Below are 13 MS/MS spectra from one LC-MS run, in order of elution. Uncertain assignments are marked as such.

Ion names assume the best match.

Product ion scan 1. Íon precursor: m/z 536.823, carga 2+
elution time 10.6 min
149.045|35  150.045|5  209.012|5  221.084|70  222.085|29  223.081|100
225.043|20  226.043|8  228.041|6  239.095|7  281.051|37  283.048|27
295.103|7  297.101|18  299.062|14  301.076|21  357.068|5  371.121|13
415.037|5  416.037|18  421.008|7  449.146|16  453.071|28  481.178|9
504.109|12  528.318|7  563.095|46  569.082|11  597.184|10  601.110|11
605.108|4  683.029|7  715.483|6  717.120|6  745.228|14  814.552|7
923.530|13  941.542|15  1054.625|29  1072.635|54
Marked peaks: 528.318 (precursor-NH3++); 715.483 (y(6)); 814.552 (y(7)); 923.530 (b(8)-H2O); 941.542 (b(8)); 1072.635 (precursor)
Match: EEVAQKKKI - leaning
Measured neutral mass: 1071.631 Da

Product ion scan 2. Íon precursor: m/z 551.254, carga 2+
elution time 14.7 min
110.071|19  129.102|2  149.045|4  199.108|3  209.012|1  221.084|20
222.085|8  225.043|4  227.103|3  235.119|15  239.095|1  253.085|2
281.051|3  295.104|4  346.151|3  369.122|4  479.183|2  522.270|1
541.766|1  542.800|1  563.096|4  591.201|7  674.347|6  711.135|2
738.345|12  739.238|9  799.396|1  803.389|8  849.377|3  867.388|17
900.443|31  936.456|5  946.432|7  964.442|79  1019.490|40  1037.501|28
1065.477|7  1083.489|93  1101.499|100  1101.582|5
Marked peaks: 110.071 (Imm-H); 235.119 (b(2)); 253.085 (y(2)); 346.151 (b(3)-H2O); 522.270 (y(4)); 674.347 (y(6)-CH4SO); 738.345 (y(6)); 803.389 (y(7)-CH4SO); 849.377 (y(7)-H2O); 867.388 (y(7)); 900.443 (y(8)-CH4SO); 936.456 (b(8)); 946.432 (y(8)-H2O); 964.442 (y(8)); 1101.499 (precursor)
Match: HPESERISM[Oxidation] - confident
Mods: oxidation on M9 | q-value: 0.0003 | Protein: Spectrin beta chain, non-erythrocytic 1 (SPTBN1, Q01082) | Measured neutral mass: 1100.493 Da | Stretches of unproven order: S4-E5, R6-I7

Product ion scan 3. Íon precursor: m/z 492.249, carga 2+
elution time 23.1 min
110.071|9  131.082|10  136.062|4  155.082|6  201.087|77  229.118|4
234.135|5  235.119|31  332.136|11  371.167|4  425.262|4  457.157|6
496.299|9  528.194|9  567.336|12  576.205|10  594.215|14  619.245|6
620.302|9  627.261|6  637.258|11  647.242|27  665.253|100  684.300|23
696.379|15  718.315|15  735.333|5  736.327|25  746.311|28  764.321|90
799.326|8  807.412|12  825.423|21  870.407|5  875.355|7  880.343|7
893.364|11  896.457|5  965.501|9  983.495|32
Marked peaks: 110.071 (Imm-H); 131.082 (a(2)); 425.262 (y(3)); 496.299 (y(4)); 567.336 (y(5)); 696.379 (y(6)); 807.412 (y(7)-H2O); 825.423 (y(7)); 896.457 (y(8)); 983.495 (precursor)
Match: SAEEAAHRL - fairly confident
Mods: none | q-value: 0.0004 | Protein: Neurobeachin-like protein 2 (NBEAL2, Q6ZNJ1) | Measured neutral mass: 982.483 Da | Stretches of unproven order: H7-L9
Likely interfering peptide: HPDEDAVEA [z=2] - 235.119 (b(2)); 594.215 (b(5)); 665.253 (b(6)); 764.321 (b(7)); 893.364 (b(8))

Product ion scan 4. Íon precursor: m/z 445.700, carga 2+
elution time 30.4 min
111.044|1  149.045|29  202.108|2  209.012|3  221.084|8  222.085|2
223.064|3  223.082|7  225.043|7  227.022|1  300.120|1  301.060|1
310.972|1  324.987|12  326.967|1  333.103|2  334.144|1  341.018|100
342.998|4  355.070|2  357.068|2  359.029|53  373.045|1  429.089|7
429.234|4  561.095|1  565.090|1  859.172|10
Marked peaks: 334.144 (y(3))
Match: SAVPSDPAM[Oxidation] - tentative
Measured neutral mass: 889.385 Da

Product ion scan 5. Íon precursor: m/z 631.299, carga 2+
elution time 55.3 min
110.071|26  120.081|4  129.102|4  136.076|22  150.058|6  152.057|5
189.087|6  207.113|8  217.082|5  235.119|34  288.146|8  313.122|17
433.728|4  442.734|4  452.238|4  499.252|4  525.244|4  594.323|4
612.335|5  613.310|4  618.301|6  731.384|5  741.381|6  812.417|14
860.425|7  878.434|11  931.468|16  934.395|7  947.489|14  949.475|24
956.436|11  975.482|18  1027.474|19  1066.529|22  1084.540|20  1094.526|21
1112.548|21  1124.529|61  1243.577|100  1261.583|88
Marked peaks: 110.071 (Imm-H); 136.076 (Imm-Y); 150.058 (y(1)); 235.119 (b(2)); 288.146 (b(3)-H2O); 313.122 (y(2)); 499.252 (internal-PASDK); 612.335 (internal-PASDKI); 618.301 (b(6)-H2O); 731.384 (b(7)-H2O); 860.425 (b(8)-H2O); 878.434 (b(8)); 931.468 (b(9)-H2O); 949.475 (b(9)); 956.436 (y(8)); 1027.474 (y(9)); 1084.540 (a(10)); 1094.526 (b(10)-H2O); 1112.548 (b(10)); 1124.529 (y(10)); 1261.583 (precursor)
Match: HPASDKIEAYM - confident
Mods: none | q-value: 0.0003 | Protein: Desmoplakin (DSP, P15924) | Measured neutral mass: 1260.583 Da | Stretches of unproven order: S4-E8

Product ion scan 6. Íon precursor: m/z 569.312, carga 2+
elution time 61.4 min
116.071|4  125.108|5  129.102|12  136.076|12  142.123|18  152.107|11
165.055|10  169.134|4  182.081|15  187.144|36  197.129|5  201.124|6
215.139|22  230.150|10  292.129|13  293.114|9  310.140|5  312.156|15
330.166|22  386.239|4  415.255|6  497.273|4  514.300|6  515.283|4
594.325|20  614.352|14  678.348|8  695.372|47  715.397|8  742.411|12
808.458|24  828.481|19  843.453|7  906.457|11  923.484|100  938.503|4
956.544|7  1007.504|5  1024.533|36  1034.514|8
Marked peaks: 136.076 (Imm-Y); 182.081 (y(1)); 187.144 (a(2)); 197.129 (b(2)-H2O); 215.139 (b(2)); 230.150 (internal-TK); 292.129 (y(2)-H2O); 293.114 (y(2)-NH3); 310.140 (y(2)); 312.156 (b(3)-H2O); 330.166 (b(3)); 386.239 (internal-TKGV); 594.325 (y(5)); 678.348 (y(6)-NH3); 695.372 (y(6)); 808.458 (y(7)); 828.481 (b(8)); 906.457 (y(8)-NH3); 923.484 (y(8)); 956.544 (b(9)); 1007.504 (y(9)-NH3); 1024.533 (y(9))
Match: LTDITKGVQY - confident
Mods: none | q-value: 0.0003 | Protein: Elongation factor 2 (EEF2, P13639) | Measured neutral mass: 1136.609 Da | Stretches of unproven order: K6-V8

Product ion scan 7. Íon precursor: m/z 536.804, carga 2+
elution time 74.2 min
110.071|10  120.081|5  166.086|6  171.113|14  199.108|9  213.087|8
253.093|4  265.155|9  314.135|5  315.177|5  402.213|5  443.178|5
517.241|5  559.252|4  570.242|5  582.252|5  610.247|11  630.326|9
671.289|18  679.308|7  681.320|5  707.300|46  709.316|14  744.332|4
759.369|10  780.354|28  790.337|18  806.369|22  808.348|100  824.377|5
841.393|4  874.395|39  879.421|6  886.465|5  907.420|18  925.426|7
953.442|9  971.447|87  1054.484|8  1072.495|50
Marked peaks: 213.087 (b(2)); 314.135 (b(3))
Match: [Gln->pyro-Glu]-QTTLERKTL - doubtful; or ETKRRHVF - doubtful
More than one peptide fits the precursor and some of the fragments.
Measured neutral mass: 1071.593 Da
Likely interfering peptide: TPDEIDHVF [z=2] - 166.086 (y(1)); 199.108 (b(2)); 265.155 (y(2)); 402.213 (y(3)); 443.178 (b(4)); 517.241 (y(4)); 630.326 (y(5)); 671.289 (b(6)); 759.369 (y(6)); 808.348 (b(7)); 874.395 (y(7)); 907.420 (b(8)); 971.447 (y(8))

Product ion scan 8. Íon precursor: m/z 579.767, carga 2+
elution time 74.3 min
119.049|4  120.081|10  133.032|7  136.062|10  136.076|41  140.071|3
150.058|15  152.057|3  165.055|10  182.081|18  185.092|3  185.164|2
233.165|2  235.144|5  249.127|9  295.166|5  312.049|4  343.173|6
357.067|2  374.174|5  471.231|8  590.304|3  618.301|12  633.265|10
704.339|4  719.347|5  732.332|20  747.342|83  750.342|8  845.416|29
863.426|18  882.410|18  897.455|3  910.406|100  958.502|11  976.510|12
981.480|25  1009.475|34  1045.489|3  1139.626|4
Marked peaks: 120.081 (Imm-F); 136.076 (Imm-Y); 150.058 (y(1)); 249.127 (y(2)); 343.173 (b(3)); 374.174 (b(6)++); 471.231 (b(4)); 590.304 (a(5)); 618.301 (b(5)); 719.347 (a(6)); 747.342 (b(6)); 882.410 (a(7)); 910.406 (b(7)); 981.480 (a(8)); 1009.475 (b(8))
Match: RADQFEYVM - confident
Mods: none | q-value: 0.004 | Protein: DNA-directed RNA polymerases I, II, and III subunit RPABC3 (POLR2H, P52434) | Measured neutral mass: 1157.519 Da | Stretches of unproven order: R1-D3

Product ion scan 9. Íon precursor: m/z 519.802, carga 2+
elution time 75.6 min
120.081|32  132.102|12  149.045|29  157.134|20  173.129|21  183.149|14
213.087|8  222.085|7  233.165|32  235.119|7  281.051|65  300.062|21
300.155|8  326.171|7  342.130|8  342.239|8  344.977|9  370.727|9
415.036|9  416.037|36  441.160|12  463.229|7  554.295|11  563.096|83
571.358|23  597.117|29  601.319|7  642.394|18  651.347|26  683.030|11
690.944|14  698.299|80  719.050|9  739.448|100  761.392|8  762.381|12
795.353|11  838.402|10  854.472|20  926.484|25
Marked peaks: 157.134 (a(2)); 300.155 (b(3)); 326.171 (internal-LDP); 571.358 (y(5)); 642.394 (y(6)); 739.448 (y(7)); 854.472 (y(8))
Match: ALDPASLPRV - fairly confident
Mods: none | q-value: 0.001 | Protein: Protein THEMIS2 (THEMIS2, Q5TEJ8) | Measured neutral mass: 1037.589 Da | Stretches of unproven order: A1-L2, S6-V10

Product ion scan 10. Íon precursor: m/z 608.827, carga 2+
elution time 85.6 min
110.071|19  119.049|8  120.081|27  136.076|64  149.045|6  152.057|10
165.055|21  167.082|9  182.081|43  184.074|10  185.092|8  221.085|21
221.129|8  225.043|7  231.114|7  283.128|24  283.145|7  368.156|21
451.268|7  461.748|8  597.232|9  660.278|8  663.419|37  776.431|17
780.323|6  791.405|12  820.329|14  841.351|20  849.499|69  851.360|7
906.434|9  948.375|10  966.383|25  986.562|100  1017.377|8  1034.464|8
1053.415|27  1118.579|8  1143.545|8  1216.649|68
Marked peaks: 110.071 (Imm-H); 136.076 (Imm-Y); 182.081 (y(1)); 368.156 (b(3)); 451.268 (y(3)); 461.748 (b(7)++); 663.419 (y(5)); 849.499 (y(6)); 986.562 (y(7)); 1216.649 (precursor)
Match: TEHWLVRIY - confident
Mods: none | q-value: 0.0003 | Protein: Dolichyl-diphosphooligosaccharide--protein glycosyltransferase subunit STT3A (STT3A, P46977) | Measured neutral mass: 1215.639 Da | Stretches of unproven order: T1-E2, L5-V6

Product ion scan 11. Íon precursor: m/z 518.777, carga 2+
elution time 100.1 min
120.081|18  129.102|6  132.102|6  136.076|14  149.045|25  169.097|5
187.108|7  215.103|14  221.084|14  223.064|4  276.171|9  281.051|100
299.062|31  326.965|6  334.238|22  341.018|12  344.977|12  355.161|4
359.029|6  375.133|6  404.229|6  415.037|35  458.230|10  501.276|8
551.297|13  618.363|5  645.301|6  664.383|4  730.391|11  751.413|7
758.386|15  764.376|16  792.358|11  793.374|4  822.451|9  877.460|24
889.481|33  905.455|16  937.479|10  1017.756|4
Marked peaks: 120.081 (Imm-F); 187.108 (a(2)); 215.103 (b(2)); 355.161 (b(4)-H2O); 404.229 (y(3)); 551.297 (y(4)); 664.383 (y(5)); 751.413 (y(6)); 822.451 (y(7)); 937.479 (y(8))
Match: VDASIFKAW - confident
Mods: none | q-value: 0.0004 | Protein: Interferon regulatory factor 8 (IRF8, Q02556) | Measured neutral mass: 1035.539 Da | Stretches of unproven order: K7-W9

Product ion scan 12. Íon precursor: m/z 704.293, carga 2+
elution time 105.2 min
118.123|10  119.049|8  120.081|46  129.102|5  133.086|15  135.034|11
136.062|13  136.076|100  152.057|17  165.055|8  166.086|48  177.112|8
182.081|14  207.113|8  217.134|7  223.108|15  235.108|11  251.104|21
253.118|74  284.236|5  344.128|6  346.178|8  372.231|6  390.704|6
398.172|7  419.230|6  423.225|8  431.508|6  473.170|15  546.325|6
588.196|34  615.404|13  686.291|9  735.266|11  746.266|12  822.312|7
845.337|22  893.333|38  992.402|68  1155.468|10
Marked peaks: 120.081 (Imm-F); 136.076 (Imm-Y); 166.086 (y(1)); 217.134 (a(2)); 223.108 (internal-YS-CO); 235.108 (y(2)-H2O); 251.104 (internal-YS); 253.118 (y(2)); 344.128 (internal-PMD); 398.172 (y(3)-H2O); 473.170 (internal-PMDE); 588.196 (internal-PMDED); 735.266 (b(6)); 893.333 (b(8)); 992.402 (b(9)); 1155.468 (b(10))
Match: FPMDEDSAVYSF - confident
Mods: none | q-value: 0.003 | Protein: von Willebrand factor A domain-containing protein 5A (VWA5A, O00534) | Measured neutral mass: 1406.571 Da | Stretches of unproven order: F1-D6, S7-A8

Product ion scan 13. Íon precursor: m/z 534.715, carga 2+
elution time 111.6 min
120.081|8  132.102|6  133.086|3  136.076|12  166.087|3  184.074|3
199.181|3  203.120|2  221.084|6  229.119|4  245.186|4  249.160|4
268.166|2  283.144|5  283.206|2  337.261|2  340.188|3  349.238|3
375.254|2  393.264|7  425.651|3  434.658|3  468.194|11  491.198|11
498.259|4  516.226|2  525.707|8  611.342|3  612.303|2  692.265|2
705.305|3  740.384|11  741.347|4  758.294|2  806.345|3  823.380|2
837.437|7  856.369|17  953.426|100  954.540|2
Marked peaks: 132.102 (y(1)); 229.119 (b(2)); 491.198 (b(4)); 525.707 (precursor-H2O++)
Match: VEMMSDEDL - fairly confident
Mods: none | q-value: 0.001 | Protein: Serine protease FAM111A (FAM111A, Q96PZ2) | Measured neutral mass: 1067.415 Da | Stretches of unproven order: V1-E2, S5-D8

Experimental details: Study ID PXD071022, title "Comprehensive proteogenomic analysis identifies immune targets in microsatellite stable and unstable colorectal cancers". The sample was taken from Homo sapiens. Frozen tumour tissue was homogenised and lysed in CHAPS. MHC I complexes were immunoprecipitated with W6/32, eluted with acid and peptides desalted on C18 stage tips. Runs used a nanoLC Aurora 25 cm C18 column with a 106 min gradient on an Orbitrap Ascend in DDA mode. The sample: material: primary tumor tissue (rectum); clinical group: rectum adenocarcinoma; extract: HLA class I peptides (W6/32 immunoprecipitation). The peptides went into the measurement without being digested by a protease. Acquired on Orbitrap Ascend.